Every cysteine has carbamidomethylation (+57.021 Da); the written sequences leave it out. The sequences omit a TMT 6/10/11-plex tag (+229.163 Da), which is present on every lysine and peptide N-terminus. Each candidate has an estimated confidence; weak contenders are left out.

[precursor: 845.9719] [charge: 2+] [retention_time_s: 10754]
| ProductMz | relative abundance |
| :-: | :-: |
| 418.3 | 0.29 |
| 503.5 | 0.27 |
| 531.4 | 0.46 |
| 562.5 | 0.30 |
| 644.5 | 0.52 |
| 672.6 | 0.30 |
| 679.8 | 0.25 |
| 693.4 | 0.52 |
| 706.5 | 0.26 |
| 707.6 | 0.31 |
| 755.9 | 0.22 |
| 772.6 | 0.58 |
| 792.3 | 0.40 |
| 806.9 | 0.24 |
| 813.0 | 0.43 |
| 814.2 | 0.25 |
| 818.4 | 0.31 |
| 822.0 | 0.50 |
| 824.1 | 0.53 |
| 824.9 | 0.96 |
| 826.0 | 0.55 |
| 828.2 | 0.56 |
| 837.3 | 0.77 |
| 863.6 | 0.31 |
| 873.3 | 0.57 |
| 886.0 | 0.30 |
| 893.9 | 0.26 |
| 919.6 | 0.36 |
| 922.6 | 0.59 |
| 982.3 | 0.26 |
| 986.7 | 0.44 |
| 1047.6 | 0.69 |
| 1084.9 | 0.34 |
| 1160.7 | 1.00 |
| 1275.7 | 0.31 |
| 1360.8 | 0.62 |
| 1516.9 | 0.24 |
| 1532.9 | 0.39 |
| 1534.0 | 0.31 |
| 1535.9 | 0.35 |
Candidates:
#1 TSILQTLCEQLR [high, 99%]
Explained intensity: 40% | Cleavages seen: 9 of 11 | Protein: TNFAIP3-interacting protein 1 (TNIP1, Q15025) | Position in protein: 205-216 | Organism: Homo sapiens | Order not fixed by the main ion series: C8-E9, Q10-L11
Fragment matches:
ion	m/z
b2	418.3
a3	503.5
b3	531.4
b4	644.5
b5	772.6
y6	818.4
prec-H2O++	837.3
y7	919.6
b7	986.7
y8	1047.6
y9	1160.7
b9	1275.7
y11	1360.8
b11	1516.9

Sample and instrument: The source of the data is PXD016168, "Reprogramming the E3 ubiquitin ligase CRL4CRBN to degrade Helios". Material from Homo sapiens was analysed. Recorded for this sample: run type: fraction series; strain: Jurkat; material: cells; health: T-cell acute lymphoblastic leukemia cell line; time: 4 hours; tmt channels: vehicle (DMSO) x3, ALV1 1 µM, ALV2 1 µM; fraction: 17. The proteins underwent trypsin digestion. Instrument and fragmentation method: Orbitrap Fusion Lumos, CID. Fragment tolerance: 0.5 m/z.